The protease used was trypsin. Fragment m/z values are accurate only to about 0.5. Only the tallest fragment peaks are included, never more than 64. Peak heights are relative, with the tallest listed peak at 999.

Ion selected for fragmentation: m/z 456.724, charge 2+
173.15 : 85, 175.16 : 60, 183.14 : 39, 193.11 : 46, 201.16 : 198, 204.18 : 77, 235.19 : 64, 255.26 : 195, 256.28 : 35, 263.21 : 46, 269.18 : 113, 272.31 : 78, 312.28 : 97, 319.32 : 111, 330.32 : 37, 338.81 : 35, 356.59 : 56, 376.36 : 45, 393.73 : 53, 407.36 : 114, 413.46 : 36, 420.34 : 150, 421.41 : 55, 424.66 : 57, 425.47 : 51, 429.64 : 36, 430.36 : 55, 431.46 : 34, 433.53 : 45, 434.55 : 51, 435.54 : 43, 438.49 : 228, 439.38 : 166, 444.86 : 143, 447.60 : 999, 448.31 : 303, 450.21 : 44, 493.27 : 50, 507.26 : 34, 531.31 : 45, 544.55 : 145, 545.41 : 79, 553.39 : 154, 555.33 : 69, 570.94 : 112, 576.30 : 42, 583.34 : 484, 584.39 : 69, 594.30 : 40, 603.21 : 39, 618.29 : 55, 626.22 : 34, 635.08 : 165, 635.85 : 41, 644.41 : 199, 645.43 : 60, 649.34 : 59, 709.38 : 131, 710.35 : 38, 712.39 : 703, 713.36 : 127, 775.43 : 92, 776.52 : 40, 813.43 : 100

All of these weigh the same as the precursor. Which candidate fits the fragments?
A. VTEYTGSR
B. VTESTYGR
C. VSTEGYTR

A fits best.

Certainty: 99%
Peaks accounted for: 173.15 (a2), 175.16 (y1), 183.14 (b2-H2O), 201.16 (b2), 312.28 (b3-H2O), 319.32 (y3), 330.32 (b3), 407.36 (y7^2+), 420.34 (y4), 421.41 (y4 M+1), 447.60 (precursor-H2O^2+), 493.27 (b4), 576.30 (b5-H2O), 583.34 (y5), 584.39 (y5 M+1), 594.30 (b5), 712.39 (y6), 713.36 (y6 M+1), 813.43 (y7)